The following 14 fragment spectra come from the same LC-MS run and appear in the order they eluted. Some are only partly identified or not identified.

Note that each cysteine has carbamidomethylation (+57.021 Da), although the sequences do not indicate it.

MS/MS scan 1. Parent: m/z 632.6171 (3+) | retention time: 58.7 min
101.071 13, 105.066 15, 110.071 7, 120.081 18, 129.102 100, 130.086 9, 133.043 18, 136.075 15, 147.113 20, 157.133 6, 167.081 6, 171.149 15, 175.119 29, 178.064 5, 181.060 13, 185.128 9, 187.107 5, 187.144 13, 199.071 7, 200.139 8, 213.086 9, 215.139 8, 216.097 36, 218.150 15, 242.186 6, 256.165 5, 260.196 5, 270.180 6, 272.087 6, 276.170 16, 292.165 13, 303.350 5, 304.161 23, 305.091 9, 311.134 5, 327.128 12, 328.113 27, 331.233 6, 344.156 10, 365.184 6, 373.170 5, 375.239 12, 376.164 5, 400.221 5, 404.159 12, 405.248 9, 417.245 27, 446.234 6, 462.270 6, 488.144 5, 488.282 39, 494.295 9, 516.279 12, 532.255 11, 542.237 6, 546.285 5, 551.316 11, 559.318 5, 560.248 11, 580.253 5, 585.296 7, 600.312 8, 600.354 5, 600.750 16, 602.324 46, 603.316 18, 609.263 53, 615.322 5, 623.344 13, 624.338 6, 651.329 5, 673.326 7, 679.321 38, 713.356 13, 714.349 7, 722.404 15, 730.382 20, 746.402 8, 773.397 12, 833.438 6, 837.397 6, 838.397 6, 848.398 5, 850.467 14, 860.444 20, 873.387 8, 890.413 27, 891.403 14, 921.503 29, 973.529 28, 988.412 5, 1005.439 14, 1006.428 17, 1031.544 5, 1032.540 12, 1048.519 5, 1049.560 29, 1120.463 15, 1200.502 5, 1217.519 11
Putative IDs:
1) FKVSGCPN(+0.98)DCQNAIER - secure
PTMs: deamidation on N8 | Measured neutral mass: 1894.829 Da
Interpreted peaks: 101.071: imm. Q | 120.081: imm. F | 133.043: imm. C(cam) | 175.119: y1+ | 276.170: b2+ | 304.161: y2+ | 305.091: int(SGC) | 328.113: int(PN(+0.98)D) | 375.239: b3+ | 400.221: y3-NH3+ | 404.159: int(VSGC) | 417.245: y3+ | 462.270: b4+ | 488.144: int(CPN(+0.98)D) | 488.282: y4+ | 585.296: y5-NH3+ | 600.750: y10-NH3++ | 602.324: y5+ | 609.263: y10++ | 651.329: a6+ | 679.321: b6+ | 713.356: y6-NH3+ | 730.382: y6+ | 873.387: b8-H2O+ | 890.413: y7+ | 891.403: b8+ | 988.412: b9-H2O+ | 1005.439: y8+ | 1006.428: b9+ | 1120.463: y9+ | 1200.502: y10-NH3+ | 1217.519: y10+

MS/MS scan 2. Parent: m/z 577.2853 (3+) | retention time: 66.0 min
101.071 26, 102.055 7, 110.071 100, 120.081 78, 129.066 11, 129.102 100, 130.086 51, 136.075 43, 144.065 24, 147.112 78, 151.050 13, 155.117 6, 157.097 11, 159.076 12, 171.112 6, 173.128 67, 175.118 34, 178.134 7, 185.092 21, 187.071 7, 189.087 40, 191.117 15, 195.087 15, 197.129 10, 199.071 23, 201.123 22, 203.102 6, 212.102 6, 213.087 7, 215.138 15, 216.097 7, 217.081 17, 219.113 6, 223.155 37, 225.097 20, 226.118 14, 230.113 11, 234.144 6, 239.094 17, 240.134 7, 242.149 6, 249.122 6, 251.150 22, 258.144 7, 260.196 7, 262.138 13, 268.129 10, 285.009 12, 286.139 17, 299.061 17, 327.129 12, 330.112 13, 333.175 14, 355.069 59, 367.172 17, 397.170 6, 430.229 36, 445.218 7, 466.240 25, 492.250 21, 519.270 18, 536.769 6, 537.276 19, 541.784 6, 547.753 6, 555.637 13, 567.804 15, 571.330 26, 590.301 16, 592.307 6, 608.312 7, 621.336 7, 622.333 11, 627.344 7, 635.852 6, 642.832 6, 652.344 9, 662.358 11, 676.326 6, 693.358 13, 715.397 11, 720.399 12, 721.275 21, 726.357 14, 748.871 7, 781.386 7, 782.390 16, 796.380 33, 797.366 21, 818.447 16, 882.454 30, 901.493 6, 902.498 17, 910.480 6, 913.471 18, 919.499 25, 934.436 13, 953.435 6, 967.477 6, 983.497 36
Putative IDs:
1) DNQSTTVTGVEM(+15.99)FRK isolated at M+1 - probable
2) DN(+0.98)QSTTVTGVEM(+15.99)FRK - outside chance
The extra dalton could be deamidation or an isotope peak.
PTMs: oxidation on M12 | Measured neutral mass: 1728.834 Da (M+1 peak)
Interpreted peaks, taking the likeliest candidate: 101.071: imm. Q | 102.055: imm. E | 120.081: imm. F | 129.102: y1-H2O+ | 130.086: y1-NH3+ | 147.112: y1+ | 492.250: y8++ | 541.784: y9++ | 592.307: y10++ | 642.832: y11++ | 662.358: y5-CH4SO+ | 726.357: y5+ | 818.447: y7-CH4SO+ | 882.454: y7+ | 919.499: y8-CH4SO+ | 983.497: y8+

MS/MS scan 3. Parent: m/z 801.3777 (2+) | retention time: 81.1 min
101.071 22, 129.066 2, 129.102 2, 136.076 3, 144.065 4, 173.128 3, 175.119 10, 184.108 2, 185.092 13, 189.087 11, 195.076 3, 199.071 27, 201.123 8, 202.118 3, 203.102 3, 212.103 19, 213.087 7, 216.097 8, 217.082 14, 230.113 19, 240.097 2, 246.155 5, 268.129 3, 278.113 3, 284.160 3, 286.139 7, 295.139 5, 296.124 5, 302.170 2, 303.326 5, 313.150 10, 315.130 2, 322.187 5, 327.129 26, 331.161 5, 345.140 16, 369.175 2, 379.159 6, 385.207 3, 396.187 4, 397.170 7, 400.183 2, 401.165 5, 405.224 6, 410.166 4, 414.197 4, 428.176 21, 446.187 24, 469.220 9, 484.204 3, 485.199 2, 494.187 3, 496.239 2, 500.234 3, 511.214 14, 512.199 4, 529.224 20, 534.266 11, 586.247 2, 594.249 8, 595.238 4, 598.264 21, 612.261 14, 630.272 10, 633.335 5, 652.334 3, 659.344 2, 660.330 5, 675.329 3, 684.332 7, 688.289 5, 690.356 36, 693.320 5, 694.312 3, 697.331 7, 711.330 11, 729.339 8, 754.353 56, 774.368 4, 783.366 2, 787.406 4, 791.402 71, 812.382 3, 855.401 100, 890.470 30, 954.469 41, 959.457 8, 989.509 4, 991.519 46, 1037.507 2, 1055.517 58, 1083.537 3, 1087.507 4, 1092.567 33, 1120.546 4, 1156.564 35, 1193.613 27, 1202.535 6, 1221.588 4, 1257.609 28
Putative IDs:
1) DNQSTTVTGVEM(+15.99)FR isolated at M+1 - favoured
2) DN(+0.98)QSTTVTGVEM(+15.99)FR - outside chance
The extra dalton could be deamidation or an isotope peak.
Measured neutral mass: 1600.741 Da (M+1 peak)
Interpreted peaks, taking the likeliest candidate: 101.071: imm. Q | 175.119: y1+ | 268.129: int(GVE-H2O) | 284.160: int(TTV-H2O) | 286.139: int(GVE) | 302.170: int(TTV) | 322.187: y2+ | 405.224: y3-CH4SO+ | 469.220: y3+ | 534.266: y4-CH4SO+ | 598.264: y4+ | 633.335: y5-CH4SO+ | 690.356: y6-CH4SO+ | 697.331: y5+ | 754.353: y6+ | 791.402: y7-CH4SO+ | 855.401: y7+ | 890.470: y8-CH4SO+ | 954.469: y8+ | 991.519: y9-CH4SO+ | 1037.507: y9-H2O+ | 1055.517: y9+ | 1092.567: y10-CH4SO+ | 1156.564: y10+

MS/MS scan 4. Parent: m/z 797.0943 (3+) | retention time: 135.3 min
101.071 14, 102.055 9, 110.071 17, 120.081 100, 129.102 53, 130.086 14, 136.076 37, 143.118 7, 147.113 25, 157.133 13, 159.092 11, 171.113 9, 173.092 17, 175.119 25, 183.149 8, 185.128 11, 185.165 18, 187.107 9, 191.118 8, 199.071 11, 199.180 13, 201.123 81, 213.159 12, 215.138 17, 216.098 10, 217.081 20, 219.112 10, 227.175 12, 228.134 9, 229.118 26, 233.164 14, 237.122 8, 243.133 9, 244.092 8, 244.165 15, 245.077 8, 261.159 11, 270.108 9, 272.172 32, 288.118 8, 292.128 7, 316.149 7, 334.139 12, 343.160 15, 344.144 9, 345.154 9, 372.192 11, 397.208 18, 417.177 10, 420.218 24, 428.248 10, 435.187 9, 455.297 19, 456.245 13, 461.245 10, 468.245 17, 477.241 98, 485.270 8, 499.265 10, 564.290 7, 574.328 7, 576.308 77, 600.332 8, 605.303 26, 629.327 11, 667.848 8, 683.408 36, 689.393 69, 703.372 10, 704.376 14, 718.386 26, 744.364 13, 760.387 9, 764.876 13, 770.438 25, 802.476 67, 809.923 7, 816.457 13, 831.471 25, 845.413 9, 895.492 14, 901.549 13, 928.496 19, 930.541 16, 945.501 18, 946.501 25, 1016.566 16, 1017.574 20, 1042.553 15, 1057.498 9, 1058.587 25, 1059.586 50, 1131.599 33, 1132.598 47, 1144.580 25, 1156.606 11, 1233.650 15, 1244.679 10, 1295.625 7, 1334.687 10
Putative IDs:
1) TALKDAGLSASEIDDVILVGGSTR isolated at M+1 - secure
PTMs: none | Measured neutral mass: 2388.261 Da (M+1 peak)
Interpreted peaks: 102.055: imm. E | 173.092: b2+ | 175.119: y1+ | 244.092: int(DAG) | 270.108: int(ASE-H2O) | 288.118: int(ASE) | 344.144: int(IDD) | 420.218: y4+ | 428.248: int(ALKD) | 456.245: b10-NH3++ | 477.241: y5+ | 499.265: b11-H2O++ | 576.308: y6+ | 600.332: b6+ | 689.393: y7+ | 744.364: b15++ | 770.438: b8+ | 802.476: y8+ | 809.923: y16++ | 901.549: y9+ | 1016.566: y10+ | 1017.574: y10+ M+1 | 1131.599: y11+ | 1132.598: y11+ M+1 | 1144.580: b12+ | 1244.679: y12+

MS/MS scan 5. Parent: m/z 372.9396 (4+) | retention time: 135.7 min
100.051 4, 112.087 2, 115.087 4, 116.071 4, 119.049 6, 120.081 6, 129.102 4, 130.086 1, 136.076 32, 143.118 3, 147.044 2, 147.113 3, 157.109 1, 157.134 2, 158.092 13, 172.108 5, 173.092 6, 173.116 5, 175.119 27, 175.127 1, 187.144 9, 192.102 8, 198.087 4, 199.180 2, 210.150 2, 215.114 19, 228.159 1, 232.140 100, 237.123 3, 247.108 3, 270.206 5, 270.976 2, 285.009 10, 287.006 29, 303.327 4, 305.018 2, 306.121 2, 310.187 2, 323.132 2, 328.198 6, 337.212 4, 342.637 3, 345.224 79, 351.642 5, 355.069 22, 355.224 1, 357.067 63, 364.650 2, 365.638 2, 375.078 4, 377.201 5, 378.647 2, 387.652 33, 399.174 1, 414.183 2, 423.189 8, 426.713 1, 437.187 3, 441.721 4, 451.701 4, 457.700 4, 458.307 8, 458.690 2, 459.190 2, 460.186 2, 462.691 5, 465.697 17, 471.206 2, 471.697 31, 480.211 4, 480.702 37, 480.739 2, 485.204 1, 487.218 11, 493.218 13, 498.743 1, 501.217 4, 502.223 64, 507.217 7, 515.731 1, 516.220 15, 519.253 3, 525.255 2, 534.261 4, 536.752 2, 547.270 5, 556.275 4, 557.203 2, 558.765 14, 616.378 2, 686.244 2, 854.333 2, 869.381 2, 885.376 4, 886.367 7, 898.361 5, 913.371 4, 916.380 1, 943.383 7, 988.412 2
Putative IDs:
1) YTLAGTEVSALLGR and a calcium ion in place of two protons (+37.947 Da), position not fixed by the fragments - probable
Measured neutral mass: 1487.729 Da
Interpreted peaks: 112.087: imm. R-NH3 | 136.076: imm. Y | 157.109: y1-H2O+ | 158.092: y1-NH3+ | 173.116: y3++ | 175.119: y1+ | 215.114: y2-NH3+ | 232.140: y2+ | 237.123: a2+ | 247.108: b2-H2O+ | 328.198: y3-NH3+ | 345.224: y3+ | 441.721: y8++ | 458.307: y4+ | 547.270: y11-H2O++ | 556.275: y11++ | 616.378: y6+

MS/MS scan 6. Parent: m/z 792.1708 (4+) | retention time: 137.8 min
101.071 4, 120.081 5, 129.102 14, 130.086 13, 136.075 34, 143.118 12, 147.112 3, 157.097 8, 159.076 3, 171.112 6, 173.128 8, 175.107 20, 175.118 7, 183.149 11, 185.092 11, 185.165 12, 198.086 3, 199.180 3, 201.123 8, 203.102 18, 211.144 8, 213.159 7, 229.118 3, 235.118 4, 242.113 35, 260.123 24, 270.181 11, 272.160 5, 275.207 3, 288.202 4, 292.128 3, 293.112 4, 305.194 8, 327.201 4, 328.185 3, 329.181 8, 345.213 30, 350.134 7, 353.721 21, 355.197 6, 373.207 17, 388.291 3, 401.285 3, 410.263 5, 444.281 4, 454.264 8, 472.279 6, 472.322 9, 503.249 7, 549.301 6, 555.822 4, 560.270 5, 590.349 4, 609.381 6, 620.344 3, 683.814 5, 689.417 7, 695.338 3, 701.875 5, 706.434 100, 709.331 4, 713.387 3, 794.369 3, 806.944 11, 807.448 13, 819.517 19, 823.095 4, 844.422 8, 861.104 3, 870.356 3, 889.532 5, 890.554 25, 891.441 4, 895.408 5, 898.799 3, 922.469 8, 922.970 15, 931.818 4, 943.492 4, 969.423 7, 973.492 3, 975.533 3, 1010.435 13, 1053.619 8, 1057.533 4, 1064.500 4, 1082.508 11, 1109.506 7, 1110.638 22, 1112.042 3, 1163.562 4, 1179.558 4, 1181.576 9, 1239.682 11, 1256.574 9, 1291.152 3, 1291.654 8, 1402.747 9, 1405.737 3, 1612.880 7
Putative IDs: unknown
Measured neutral mass: 3164.654 Da

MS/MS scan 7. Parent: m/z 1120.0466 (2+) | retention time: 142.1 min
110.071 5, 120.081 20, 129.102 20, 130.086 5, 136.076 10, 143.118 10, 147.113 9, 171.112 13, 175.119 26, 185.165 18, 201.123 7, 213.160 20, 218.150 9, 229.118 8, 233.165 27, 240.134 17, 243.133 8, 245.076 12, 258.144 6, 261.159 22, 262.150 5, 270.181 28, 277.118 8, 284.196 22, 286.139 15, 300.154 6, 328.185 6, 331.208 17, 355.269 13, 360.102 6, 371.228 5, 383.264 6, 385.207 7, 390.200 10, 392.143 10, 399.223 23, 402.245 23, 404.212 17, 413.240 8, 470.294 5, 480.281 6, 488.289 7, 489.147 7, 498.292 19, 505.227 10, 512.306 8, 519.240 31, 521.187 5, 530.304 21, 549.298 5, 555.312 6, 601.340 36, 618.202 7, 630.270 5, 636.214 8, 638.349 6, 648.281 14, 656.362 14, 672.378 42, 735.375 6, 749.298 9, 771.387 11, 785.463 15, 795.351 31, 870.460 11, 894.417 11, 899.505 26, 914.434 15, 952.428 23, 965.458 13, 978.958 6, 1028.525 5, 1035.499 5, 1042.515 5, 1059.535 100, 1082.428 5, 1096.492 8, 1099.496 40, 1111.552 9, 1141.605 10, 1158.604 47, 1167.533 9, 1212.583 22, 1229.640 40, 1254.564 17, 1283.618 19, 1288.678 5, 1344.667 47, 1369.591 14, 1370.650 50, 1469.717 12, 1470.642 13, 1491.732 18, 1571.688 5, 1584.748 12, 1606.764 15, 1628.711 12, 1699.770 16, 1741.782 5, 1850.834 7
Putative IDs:
1) VLGIDLGTTNSAM(+15.99)AVFDNGEAK - probable
PTMs: oxidation on M13 | Measured neutral mass: 2238.079 Da
Interpreted peaks: 120.081: imm. F | 129.102: y1-H2O+ | 130.086: y1-NH3+ | 147.113: y1+ | 185.165: a2+ | 201.123: y2-NH3+ | 213.160: b2+ | 218.150: y2+ | 270.181: b3+ | 355.269: a4+ | 383.264: b4+ | 404.212: y4+ | 470.294: a5+ | 480.281: b5-H2O+ | 498.292: b5+ | 1111.552: precursor-NH3++ | 1369.591: y13+ | 1470.642: y14+ | 1571.688: y15+ | 1628.711: y16+ | 1741.782: y17+

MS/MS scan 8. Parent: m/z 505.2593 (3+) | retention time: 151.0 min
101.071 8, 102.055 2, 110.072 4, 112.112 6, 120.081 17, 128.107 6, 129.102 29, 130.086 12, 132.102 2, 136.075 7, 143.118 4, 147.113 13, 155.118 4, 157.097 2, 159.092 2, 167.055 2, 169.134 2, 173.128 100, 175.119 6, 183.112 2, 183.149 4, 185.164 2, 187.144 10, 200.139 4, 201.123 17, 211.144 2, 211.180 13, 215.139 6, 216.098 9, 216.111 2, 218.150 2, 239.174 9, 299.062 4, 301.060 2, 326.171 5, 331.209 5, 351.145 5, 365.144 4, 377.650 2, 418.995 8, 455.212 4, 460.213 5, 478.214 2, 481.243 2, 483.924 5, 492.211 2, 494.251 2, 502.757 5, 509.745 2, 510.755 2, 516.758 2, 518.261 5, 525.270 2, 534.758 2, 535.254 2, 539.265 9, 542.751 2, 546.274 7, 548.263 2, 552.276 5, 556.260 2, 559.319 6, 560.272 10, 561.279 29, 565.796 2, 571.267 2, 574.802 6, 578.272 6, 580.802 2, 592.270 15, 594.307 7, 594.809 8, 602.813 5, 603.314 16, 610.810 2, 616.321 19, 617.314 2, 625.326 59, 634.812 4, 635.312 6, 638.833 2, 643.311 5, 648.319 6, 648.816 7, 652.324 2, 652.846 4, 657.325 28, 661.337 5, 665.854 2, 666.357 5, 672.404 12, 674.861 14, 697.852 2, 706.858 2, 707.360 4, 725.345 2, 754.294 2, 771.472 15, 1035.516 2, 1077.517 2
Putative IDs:
1) TVTLM(+15.99)ELINNIAK with a calcium ion in place of two protons (+37.947 Da) (unlocalised) - probable
Measured neutral mass: 1512.756 Da
Interpreted peaks: 129.102: y1-H2O+ | 130.086: y1-NH3+ | 147.113: y1+ | 173.128: a2+ | 183.112: b2-H2O+ | 200.139: y2-H2O+ | 201.123: b2+ | 218.150: y2+ | 483.924: precursor-CH4SO+++ | 559.319: y5+ | 625.326: y11-CH4SO++ | 648.319: y11-H2O++ | 648.816: y11-NH3++ | 657.325: y11++ | 672.404: y6+ | 674.861: y12-CH4SO++ | 697.852: y12-H2O++ | 706.858: y12++ | 707.360: y12++ M+1 | 1035.516: y9-CH4SO+

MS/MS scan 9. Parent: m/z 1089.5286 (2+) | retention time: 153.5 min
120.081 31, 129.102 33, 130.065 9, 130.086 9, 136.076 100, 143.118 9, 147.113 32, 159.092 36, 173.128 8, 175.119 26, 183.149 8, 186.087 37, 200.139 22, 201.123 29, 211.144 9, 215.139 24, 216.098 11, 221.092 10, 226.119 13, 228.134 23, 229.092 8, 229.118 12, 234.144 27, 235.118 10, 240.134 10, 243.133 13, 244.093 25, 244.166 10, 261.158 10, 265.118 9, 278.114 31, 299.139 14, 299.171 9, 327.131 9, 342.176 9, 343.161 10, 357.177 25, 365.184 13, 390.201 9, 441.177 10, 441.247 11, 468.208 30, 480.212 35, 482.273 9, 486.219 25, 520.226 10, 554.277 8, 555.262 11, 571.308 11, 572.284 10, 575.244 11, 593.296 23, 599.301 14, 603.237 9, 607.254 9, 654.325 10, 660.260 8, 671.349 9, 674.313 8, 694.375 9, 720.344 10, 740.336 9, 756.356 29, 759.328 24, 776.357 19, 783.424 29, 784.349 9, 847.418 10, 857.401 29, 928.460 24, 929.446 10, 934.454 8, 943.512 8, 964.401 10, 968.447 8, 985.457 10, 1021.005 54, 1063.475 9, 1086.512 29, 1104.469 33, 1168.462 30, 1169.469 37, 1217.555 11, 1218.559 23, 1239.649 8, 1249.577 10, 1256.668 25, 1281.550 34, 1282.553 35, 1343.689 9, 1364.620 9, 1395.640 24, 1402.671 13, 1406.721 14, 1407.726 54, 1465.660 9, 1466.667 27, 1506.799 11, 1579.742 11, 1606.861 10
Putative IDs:
1) ELQDIIAILGM(+15.99)DELSEEDK isolated at M+1 - secure
PTMs: oxidation on M11 | Measured neutral mass: 2177.043 Da (M+1 peak)
Interpreted peaks: 129.102: y1-H2O+ | 130.086: y1-NH3+ | 147.113: y1+ | 215.139: a2+ | 243.133: b2+ | 468.208: b4-H2O+ | 486.219: b4+ | 520.226: y4+ | 571.308: a5+ | 599.301: b5+ | 607.254: y5+ | 694.375: b6-H2O+ | 720.344: y6+ | 783.424: b7+ | 964.401: y8+ | 1104.469: y10-CH4SO+ | 1168.462: y10+ | 1169.469: y10+ M+1 | 1217.555: y11-CH4SO+ | 1218.559: y11-CH4SO+ M+1 | 1281.550: y11+ | 1282.553: y11+ M+1 | 1465.660: y13+ | 1466.667: y13+ M+1 | 1506.799: b14-CH4SO+

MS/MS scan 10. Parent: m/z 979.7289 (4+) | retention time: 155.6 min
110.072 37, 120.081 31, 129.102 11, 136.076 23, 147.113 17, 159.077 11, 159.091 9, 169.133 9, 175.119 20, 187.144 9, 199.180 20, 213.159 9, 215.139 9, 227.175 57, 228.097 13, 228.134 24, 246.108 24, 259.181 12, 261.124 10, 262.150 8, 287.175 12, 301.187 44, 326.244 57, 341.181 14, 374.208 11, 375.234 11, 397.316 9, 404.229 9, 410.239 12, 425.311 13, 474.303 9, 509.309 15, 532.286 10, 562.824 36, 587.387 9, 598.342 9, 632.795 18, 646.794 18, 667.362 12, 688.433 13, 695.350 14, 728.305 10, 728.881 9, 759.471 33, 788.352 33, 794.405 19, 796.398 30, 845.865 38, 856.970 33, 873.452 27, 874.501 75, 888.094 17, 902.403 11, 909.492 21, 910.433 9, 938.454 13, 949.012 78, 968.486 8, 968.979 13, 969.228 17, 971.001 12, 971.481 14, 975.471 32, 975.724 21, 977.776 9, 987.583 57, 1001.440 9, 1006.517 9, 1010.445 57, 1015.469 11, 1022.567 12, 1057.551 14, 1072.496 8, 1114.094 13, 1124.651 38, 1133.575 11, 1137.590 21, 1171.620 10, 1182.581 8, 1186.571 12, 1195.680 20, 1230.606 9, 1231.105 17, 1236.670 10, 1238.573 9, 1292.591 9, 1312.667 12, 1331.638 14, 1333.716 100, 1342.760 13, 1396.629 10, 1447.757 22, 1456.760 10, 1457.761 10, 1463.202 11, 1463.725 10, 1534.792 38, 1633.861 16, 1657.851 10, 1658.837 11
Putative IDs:
1) TGSITSFQAVYVPADDLTDPSPATTFAHLDATLVLSR, carrying a calcium ion in place of two protons (+37.947 Da) at an undetermined site - probable
Measured neutral mass: 3914.886 Da
Interpreted peaks: 110.072: imm. H | 120.081: imm. F | 136.076: imm. Y | 159.077: b2+ | 175.119: y1+ | 228.097: b3-H2O+ | 246.108: b3+ | 262.150: y2+ | 326.244: int(LVL) | 341.181: b4-H2O+ | 375.234: y3+ | 474.303: y4+ | 562.824: y10++ | 587.387: y5+ | 598.342: y11++ | 688.433: y6+ | 759.471: y7+ | 856.970: y16++ | 874.501: y8+ | 888.094: y25+++ | 949.012: y18++ | 975.471: y27+++ | 987.583: y9+ | 1006.517: y19++ | 1124.651: y10+ | 1186.571: y33+++ | 1195.680: y11+ | 1331.638: y25++

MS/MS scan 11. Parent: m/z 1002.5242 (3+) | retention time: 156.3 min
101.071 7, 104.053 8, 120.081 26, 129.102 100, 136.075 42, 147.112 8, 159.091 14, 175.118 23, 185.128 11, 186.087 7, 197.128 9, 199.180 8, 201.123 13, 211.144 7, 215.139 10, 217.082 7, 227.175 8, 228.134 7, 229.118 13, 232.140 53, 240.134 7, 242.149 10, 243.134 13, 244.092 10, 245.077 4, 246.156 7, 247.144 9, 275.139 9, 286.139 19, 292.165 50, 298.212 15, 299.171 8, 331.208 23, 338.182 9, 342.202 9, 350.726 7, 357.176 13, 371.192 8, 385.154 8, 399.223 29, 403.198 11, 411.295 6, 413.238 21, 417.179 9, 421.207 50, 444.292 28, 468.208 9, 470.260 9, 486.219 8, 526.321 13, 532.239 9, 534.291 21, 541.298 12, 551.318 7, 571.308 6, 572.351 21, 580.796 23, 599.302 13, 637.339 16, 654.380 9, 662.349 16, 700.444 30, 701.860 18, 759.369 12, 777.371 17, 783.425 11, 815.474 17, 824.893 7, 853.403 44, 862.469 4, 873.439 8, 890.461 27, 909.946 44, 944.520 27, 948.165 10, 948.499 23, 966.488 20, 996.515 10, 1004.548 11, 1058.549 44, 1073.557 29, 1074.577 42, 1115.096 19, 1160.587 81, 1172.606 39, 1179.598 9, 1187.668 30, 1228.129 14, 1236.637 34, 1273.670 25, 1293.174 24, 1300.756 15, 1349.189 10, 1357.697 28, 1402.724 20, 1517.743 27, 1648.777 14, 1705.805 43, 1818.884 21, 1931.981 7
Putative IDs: no confident match
Measured neutral mass: 3004.551 Da

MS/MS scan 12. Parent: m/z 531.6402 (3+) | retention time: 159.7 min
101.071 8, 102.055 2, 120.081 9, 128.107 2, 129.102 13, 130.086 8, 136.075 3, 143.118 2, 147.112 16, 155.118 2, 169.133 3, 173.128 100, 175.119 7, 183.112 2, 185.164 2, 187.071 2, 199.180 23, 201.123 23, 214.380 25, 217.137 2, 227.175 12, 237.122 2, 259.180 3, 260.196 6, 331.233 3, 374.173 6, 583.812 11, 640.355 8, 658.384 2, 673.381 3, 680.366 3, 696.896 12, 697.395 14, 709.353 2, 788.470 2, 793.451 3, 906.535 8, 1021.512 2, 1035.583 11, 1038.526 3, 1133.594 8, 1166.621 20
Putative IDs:
1) TVIIMELINNVALK, carrying a sodium ion in place of a proton (+21.982 Da) at an undetermined site - probable
Measured neutral mass: 1591.899 Da
Interpreted peaks: 129.102: y1-H2O+ | 130.086: y1-NH3+ | 147.112: y1+ | 173.128: a2+ | 183.112: b2-H2O+ | 199.180: int(II-CO) | 201.123: b2+ | 227.175: int(II) | 260.196: y2+ | 331.233: y3+ | 583.812: y10++ | 640.355: y11++ | 658.384: y6+ | 696.896: y12++ | 697.395: y12++ M+1 | 709.353: b6+ | 1035.583: y9+ | 1166.621: y10+

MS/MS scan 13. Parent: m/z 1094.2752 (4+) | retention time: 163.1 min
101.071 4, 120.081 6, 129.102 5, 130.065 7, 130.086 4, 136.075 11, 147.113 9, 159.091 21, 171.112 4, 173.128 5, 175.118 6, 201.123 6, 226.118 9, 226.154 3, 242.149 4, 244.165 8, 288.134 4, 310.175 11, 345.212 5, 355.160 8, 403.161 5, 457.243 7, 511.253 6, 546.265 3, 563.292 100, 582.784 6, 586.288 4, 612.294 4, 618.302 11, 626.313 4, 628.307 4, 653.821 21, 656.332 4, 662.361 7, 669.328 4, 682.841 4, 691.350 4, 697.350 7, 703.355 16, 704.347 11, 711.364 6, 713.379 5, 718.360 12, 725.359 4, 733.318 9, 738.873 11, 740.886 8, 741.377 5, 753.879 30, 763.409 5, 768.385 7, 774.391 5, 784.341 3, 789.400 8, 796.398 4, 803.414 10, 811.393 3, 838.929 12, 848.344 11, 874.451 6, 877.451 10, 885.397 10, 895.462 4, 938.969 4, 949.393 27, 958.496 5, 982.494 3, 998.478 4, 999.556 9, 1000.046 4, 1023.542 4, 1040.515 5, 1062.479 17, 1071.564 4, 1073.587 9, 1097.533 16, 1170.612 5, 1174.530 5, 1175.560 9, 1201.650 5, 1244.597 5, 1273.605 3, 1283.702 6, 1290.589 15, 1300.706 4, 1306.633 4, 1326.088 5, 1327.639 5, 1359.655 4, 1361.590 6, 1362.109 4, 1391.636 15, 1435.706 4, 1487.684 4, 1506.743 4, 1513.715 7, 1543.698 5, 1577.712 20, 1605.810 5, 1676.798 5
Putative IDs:
1) VVP(+15.99)QDGVPREEAAAAVAAESSTGTWTTVWTDLLTDM(+15.99)EFYK - favoured
Measured neutral mass: 4373.072 Da
Interpreted peaks: 101.071: imm. Q | 120.081: imm. F | 129.102: y1-H2O+ | 130.086: y1-NH3+ | 136.075: imm. Y | 147.113: y1+ | 159.091: imm. W | 242.149: int(AAV) | 310.175: y2+ | 403.161: int(WTD) | 457.243: y3+ | 586.288: y4+ | 612.294: b6+ | 682.841: b13++ | 711.364: b7+ | 718.360: b14++ | 733.318: y5+ | 753.879: b15++ | 803.414: b16++ | 838.929: b17++ | 848.344: y6+ | 874.451: b18++ | 885.397: y7-CH4SO+ | 938.969: b19++ | 949.393: y7+ | 982.494: b20++ | 998.478: y8-CH4SO+ | 1062.479: y8+ | 1175.560: y9+ | 1290.589: y10+ | 1327.639: y11-CH4SO+ | 1391.636: y11+ | 1435.706: b14+ | 1506.743: b15+ | 1513.715: y12-CH4SO+ | 1577.712: y12+ | 1605.810: b16+ | 1676.798: y13+

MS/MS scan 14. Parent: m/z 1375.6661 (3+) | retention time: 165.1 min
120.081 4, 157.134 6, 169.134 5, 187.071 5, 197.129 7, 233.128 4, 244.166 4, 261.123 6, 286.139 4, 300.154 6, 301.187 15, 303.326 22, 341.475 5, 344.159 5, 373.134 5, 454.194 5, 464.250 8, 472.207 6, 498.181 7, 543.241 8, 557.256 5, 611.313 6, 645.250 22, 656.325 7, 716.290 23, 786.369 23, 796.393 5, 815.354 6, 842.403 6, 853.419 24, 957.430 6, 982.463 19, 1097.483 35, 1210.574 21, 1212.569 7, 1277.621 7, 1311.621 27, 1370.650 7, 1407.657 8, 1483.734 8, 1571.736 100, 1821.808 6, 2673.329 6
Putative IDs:
1) AIGEDAVWDLATQGLKDALDENNLPYTIDEGGGAFYGPK isolated at M+1 - favoured
Measured neutral mass: 4123.976 Da (M+1 peak)
Interpreted peaks: 120.081: imm. F | 157.134: a2+ | 187.071: int(GE) | 233.128: int(PY-CO) | 244.166: y2+ | 261.123: int(PY) | 286.139: int(DAV) | 300.154: int(IGE) | 301.187: y3+ | 373.134: int(GEDA) | 464.250: y4+ | 557.256: b6+ | 611.313: y5+ | 656.325: b7+ | 786.369: y15++ | 796.393: y8+ | 842.403: b8+ | 853.419: y9+ | 957.430: b9+ | 982.463: y10+ | 1097.483: y11+ | 1210.574: y12+ | 1311.621: y13+ | 1370.650: b13+ | 1571.736: y15+

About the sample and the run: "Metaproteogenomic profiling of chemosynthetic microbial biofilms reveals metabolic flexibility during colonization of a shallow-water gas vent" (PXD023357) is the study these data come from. Experimental condition: organism: microbial mat metagenome (Epsilon- and Gammaproteobacteria); material: filamentous microbial biofilm; setting: shallow-water marine gas vent, about 3 m depth; extract: total protein, Laemmli buffer and urea, in-gel trypsin digest; method: label-free nanoLC-MS/MS, C18, Q Exactive HF, data-dependent acquisition. Digestion enzyme: trypsin.